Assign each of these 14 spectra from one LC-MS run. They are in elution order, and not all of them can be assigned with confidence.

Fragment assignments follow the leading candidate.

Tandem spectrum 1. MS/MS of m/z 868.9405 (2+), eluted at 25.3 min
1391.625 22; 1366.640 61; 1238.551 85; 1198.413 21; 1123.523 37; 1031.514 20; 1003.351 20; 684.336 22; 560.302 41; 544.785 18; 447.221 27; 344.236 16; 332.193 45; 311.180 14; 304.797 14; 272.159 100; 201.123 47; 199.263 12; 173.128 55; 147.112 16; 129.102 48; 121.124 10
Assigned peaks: {"y1 +K": 147.112, "y3 +GQ": 332.193, "y4 +N[Deamidated]": 447.221, "y5 +L": 560.302, "y10": 1123.523, "y11 +D": 1238.551, "y12 +K": 1366.640, "b2 +TV": 201.123, "b3 +A": 272.159, "y1-H2O": 129.102, "a2": 173.128}
Shortlist:
* TVAVKDGDDYILN[Deamidated]GQK (99%)
Modified residues: deamidation on N13
Monoisotopic mass: 1735.8628 Da
Precursor error: +2.1 ppm

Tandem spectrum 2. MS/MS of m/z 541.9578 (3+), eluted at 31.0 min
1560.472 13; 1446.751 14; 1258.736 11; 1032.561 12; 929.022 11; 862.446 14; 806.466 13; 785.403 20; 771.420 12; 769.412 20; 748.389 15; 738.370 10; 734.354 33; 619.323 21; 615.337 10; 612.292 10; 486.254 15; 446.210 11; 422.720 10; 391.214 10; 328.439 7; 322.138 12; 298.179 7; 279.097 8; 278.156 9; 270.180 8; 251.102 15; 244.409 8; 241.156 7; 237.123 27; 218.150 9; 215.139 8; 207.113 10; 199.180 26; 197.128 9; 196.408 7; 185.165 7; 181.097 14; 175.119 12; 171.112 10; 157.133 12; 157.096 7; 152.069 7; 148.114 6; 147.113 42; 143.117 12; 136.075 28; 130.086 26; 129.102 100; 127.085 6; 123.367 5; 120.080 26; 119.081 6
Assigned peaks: {"y1 +K": 147.113, "y2 +M": 278.156, "y6": 619.323, "y7 +D": 734.354, "y8 +K": 862.446, "y10 +GL": 1032.561, "y1-H2O": 129.102, "y1-NH3": 130.086, "y4-NH3": 446.210, "y8-H2O 2+": 422.720, "imm. Y": 136.075, "y1 M+1": 148.114}
Shortlist:
* KDYLAGLKDGVQGMK with an M+1 precursor (90%)
Modified residues: none
Monoisotopic mass: 1621.8498 Da

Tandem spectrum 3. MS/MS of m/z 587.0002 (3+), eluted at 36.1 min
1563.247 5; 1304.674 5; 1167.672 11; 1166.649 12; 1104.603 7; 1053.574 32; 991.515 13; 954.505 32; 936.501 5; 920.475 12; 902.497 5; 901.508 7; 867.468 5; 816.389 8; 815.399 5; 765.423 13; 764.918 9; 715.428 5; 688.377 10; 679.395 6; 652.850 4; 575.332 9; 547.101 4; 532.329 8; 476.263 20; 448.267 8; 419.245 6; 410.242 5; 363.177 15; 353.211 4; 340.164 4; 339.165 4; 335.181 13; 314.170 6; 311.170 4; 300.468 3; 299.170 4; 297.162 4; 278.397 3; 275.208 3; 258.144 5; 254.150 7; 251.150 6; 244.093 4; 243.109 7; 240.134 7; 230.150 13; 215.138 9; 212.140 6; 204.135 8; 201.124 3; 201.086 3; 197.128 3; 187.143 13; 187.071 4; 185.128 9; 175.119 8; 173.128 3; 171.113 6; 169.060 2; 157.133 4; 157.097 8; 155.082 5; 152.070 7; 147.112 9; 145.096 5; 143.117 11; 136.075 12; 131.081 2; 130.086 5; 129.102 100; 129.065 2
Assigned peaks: {"y1 +R": 175.119, "y3 +LM": 419.245, "y4 +I": 532.329, "y5 +F": 679.395, "y7 +ST": 867.468, "y8 +S": 954.505, "y9 +V": 1053.574, "y10 +L": 1166.649, "y14 2+": 764.918, "b2 +TK": 230.150, "y8-H2O": 936.501, "b2-H2O": 212.140, "b7-NH3": 688.377, "int(PGAH)": 363.177, "int(PGAHL)": 476.263, "int(PGAHLV)": 575.332, "y14 2+ M+1": 765.423}
Shortlist:
* TKPGAHLVSSTFILMR with an M+1 precursor (98%)
Modified residues: none
Monoisotopic mass: 1756.9658 Da

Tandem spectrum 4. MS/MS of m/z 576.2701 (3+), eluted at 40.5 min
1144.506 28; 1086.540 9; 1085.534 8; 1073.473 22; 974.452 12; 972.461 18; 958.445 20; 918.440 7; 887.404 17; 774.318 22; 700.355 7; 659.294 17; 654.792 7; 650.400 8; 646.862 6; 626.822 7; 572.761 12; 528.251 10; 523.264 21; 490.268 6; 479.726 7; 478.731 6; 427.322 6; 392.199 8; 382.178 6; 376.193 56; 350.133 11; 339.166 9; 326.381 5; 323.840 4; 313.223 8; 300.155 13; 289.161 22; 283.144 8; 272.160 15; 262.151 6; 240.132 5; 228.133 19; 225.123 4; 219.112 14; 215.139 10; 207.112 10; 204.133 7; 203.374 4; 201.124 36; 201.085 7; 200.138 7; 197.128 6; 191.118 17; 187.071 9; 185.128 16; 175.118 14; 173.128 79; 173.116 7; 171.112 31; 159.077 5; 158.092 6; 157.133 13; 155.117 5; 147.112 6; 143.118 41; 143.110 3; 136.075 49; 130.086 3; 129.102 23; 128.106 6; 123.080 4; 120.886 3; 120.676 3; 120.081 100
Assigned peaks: {"y1 +R": 175.118, "y2 +S": 262.151, "y4 +HE": 528.251, "y5 +M": 659.294, "y6 +D": 774.318, "y7 +L": 887.404, "y8 +A": 958.445, "y8 2+": 479.726, "y9 +D": 1073.473, "y10 +A": 1144.506, "y10 2+": 572.761, "b2 +SI": 201.124, "b3 +A": 272.160, "y1-NH3": 158.092, "a2": 173.128, "int(IA-CO)": 157.133, "int(AD-CO)": 159.077, "int(IA)": 185.128, "int(AD)": 187.071, "int(AF-CO)": 191.118, "int(AF)": 219.112, "int(DAL)": 300.155, "int(YAD)": 350.133, "int(AFY)": 382.178, "imm. F": 120.081, "imm. Y": 136.075}
Shortlist:
* SIAFYADALDMHESR with an M+1 precursor (99%)
Modified residues: none
Monoisotopic mass: 1724.7828 Da

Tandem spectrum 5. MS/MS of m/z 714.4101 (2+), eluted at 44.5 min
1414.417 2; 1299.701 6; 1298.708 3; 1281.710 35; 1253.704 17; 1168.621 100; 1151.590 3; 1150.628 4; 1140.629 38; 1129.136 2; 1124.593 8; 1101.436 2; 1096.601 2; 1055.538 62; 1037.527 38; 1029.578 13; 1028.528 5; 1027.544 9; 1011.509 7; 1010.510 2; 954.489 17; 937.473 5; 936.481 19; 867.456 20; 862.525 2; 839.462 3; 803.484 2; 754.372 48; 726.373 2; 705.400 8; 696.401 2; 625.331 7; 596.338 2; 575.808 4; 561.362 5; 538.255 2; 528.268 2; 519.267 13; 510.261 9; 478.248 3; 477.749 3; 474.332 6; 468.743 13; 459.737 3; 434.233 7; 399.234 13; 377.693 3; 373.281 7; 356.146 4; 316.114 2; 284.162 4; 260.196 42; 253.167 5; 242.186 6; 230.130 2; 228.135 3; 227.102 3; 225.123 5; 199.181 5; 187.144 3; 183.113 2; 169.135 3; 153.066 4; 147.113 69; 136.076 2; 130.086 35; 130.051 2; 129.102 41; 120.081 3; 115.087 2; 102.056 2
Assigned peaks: no ion series assigned
Shortlist: unknown

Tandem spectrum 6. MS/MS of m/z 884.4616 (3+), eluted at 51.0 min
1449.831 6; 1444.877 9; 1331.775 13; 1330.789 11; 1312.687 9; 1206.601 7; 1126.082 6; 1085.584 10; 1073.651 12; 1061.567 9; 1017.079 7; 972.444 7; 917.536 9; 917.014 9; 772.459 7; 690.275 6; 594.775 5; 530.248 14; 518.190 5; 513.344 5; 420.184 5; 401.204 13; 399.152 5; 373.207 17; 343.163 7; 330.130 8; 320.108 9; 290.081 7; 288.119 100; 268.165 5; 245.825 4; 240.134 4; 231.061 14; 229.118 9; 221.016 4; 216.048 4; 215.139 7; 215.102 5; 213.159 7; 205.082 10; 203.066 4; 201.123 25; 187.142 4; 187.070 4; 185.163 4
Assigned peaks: {"y2 +DA": 205.082, "y3 +D": 320.108, "b3 +TAD": 288.119, "b4 +I": 401.204, "b5 +E": 530.248, "b6 +C[Carbamidomethyl]": 690.275, "y2-H2O": 187.070, "a4": 373.207, "int(GPI)": 268.165, "int(VDD)": 330.130, "int(DIEC[Carbamidomethyl])": 518.190}
Shortlist:
* TADIEC[Carbamidomethyl]VGTVGVHGPIKLTAVIVDDA with an M+1 precursor (60%)

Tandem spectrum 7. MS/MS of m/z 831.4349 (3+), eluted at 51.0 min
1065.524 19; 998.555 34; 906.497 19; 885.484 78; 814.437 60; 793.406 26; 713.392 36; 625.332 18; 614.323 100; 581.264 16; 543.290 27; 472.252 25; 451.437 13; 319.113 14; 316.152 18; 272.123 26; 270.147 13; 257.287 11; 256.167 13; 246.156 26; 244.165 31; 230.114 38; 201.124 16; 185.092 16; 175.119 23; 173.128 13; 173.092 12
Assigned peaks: {"y1 +R": 175.119, "y2 +A": 246.156, "y4 +PE": 472.252, "y5 +A": 543.290, "y6 +A": 614.323, "y7 +V": 713.392, "y8 +T": 814.437, "y9 +A": 885.484, "y10 +L": 998.555, "b2 +VT": 201.124, "a2": 173.128, "int(TA)": 173.092, "int(APT)": 270.147, "int(TVD)": 316.152, "int(PTAINQ)": 625.332}
Shortlist:
* VTVDYYGAPTAINQLATVAAPEAR with an M+1 precursor (90%)
Modified residues: none
Monoisotopic mass: 2490.2755 Da

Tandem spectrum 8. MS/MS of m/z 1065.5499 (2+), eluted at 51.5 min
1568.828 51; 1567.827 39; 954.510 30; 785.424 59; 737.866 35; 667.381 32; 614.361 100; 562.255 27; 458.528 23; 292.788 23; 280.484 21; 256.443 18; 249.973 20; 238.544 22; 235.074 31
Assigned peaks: {"y5": 614.361, "y14": 1567.827, "b2 +SM[Oxidation]": 235.074, "b5 +LDV": 562.255, "y14 M+1": 1568.828}
Shortlist:
* SM[Oxidation]LDVPPAYLSPLDPQTLR with an M+1 precursor (60%)

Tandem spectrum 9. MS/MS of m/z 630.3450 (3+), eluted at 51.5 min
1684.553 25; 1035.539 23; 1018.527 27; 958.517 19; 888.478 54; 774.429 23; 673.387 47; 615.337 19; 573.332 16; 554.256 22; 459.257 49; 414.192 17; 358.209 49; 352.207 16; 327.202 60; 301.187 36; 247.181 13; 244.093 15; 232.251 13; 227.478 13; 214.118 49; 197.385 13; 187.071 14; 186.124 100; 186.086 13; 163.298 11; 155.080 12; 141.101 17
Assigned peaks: {"y3 +PGK": 301.187, "y4 +G": 358.209, "y5 +T": 459.257, "y7 +TL": 673.387, "y8 +T": 774.429, "y9 +N": 888.478, "y10 +F": 1035.539, "b2 +NV": 214.118, "b3 +L": 327.202, "y10-NH3": 1018.527, "a2": 186.124, "int(GP)": 155.080, "int(GE)": 187.071, "int(GGE)": 244.093}
Shortlist:
* NVLLGGEGLFNTTLTGPGK with an M+1 precursor (99%)
Modified residues: none
Monoisotopic mass: 1887.0102 Da

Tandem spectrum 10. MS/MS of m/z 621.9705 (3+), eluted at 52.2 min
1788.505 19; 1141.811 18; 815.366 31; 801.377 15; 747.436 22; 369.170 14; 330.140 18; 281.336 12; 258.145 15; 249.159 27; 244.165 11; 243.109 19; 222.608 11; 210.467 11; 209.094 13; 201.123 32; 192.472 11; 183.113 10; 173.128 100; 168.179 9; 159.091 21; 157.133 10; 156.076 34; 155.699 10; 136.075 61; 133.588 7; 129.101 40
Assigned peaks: {"y1 +H": 156.076, "y2 +S": 243.109, "y3 +S": 330.140, "y7": 815.366, "b2 +SI": 201.123, "b2-H2O": 183.113, "a2": 173.128, "a3": 244.165, "int(KE)": 258.145, "imm. Y": 136.075, "imm. W": 159.091}
Shortlist:
* SIADYQKEIWDIASSH with an M+1 precursor (90%)
Modified residues: none
Monoisotopic mass: 1861.8846 Da

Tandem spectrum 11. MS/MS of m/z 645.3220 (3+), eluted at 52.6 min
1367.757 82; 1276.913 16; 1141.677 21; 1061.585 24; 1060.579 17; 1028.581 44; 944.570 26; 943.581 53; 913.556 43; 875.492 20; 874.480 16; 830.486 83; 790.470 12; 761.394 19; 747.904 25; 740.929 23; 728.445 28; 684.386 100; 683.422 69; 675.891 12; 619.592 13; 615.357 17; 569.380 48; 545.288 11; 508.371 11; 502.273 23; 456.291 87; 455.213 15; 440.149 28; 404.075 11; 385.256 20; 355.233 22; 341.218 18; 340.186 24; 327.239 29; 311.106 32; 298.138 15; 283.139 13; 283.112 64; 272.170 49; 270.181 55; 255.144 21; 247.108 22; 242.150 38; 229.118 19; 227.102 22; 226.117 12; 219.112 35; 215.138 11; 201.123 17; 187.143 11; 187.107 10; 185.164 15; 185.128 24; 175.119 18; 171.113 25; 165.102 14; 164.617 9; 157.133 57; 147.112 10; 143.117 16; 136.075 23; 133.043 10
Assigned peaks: {"y1 +R": 175.119, "y2 +P": 272.170, "y3 +L": 385.256, "y4 +A": 456.291, "y5 +I": 569.380, "y6 +N": 683.422, "y7 +F": 830.486, "y8 +L": 943.581, "b2 +M[Oxidation]Y": 311.106, "b3 +E": 440.149, "y2-NH3": 255.144, "b2-CH4SO": 247.108, "a2": 283.112, "imm. C(cam)": 133.043, "imm. Y": 136.075}
Shortlist:
* M[Oxidation]YEFC[Carbamidomethyl]DKLFNIALPR with an M+1 precursor (99%)
Modified residues: oxidation on M1 and carbamidomethylation on C5
Monoisotopic mass: 1931.9274 Da

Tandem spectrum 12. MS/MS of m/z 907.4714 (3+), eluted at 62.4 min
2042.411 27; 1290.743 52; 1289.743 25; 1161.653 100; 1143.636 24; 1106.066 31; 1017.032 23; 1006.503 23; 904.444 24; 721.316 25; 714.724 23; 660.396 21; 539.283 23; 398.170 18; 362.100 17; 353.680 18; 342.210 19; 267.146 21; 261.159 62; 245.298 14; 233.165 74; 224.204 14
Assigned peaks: {"y6": 660.396, "y10": 1161.653, "y11 +K": 1289.743, "b2 +IF": 261.159, "y10-H2O": 1143.636, "b19-H2O 2+": 1106.066, "a2": 233.165, "y11 M+1": 1290.743}
Shortlist:
* IFFTAEYDEEALKPLYQIGEITK with an M+2 precursor (60%)

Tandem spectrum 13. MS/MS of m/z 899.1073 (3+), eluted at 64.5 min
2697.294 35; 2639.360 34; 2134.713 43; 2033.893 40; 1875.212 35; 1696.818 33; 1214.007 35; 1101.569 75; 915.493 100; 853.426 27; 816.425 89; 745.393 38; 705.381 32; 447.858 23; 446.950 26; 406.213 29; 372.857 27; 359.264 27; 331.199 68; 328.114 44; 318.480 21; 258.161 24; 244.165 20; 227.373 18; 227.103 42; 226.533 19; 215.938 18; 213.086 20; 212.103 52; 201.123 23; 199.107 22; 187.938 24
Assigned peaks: {"y2 +PK": 244.165, "y3 +S": 331.199, "y6 +EWV": 745.393, "y7 +A": 816.425, "y8 +V": 915.493, "y9 +W": 1101.569, "int(PDD)": 328.114}
Shortlist:
* KVPDDISVC[Carbamidomethyl]GFNNFWVAEWVSPK with an M+1 precursor (85%)
Modified residues: carbamidomethylation on C9
Monoisotopic mass: 2693.2948 Da

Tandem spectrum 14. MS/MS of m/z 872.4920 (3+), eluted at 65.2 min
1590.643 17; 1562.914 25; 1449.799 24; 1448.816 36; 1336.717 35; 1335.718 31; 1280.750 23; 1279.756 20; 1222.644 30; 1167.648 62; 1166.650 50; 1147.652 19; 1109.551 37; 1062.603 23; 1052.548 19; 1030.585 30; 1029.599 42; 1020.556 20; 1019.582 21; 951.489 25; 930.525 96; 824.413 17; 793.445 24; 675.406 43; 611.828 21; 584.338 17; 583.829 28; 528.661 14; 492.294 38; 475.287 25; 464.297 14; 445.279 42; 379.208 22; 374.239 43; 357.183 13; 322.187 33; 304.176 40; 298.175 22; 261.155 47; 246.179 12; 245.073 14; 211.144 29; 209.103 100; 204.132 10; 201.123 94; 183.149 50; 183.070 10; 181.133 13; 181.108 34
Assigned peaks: {"y2 +GK": 204.132, "y3 +G": 261.155, "y4 +L": 374.239, "y5 +A": 445.279, "y10": 930.525, "y11 +V": 1029.599, "y12 +H": 1166.650, "y12 2+": 583.829, "y13 +I": 1279.756, "y16 +GLL": 1562.914, "b2 +HA": 209.103, "b3 +I": 322.187, "b4 +G": 379.208, "b5 +L": 492.294, "b11": 1052.548, "b12 +G": 1109.551, "b13 +L": 1222.644, "b13 2+": 611.828, "b14 +L": 1335.718, "b15 +I": 1448.816, "b16 2+ +H": 793.445, "b3-H2O": 304.176, "a2": 181.108, "a5": 464.297, "int(TV)": 201.123, "y12 M+1": 1167.648, "y13 M+1": 1280.750, "b14 M+1": 1336.717}
Shortlist:
* HAIGLTTDSGVGLLIHVGIDTVALGGK with an M+1 precursor (99%)
Modified residues: none
Monoisotopic mass: 2613.4490 Da

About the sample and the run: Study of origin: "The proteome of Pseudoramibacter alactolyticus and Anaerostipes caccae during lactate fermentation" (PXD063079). Species listed for the study: Anaerostipes caccae and Pseudoramibacter alactolyticus. Recorded for this sample: material: cells; time: mid-exponential phase. Digested with trypsin. Acquired on Q Exactive with HCD.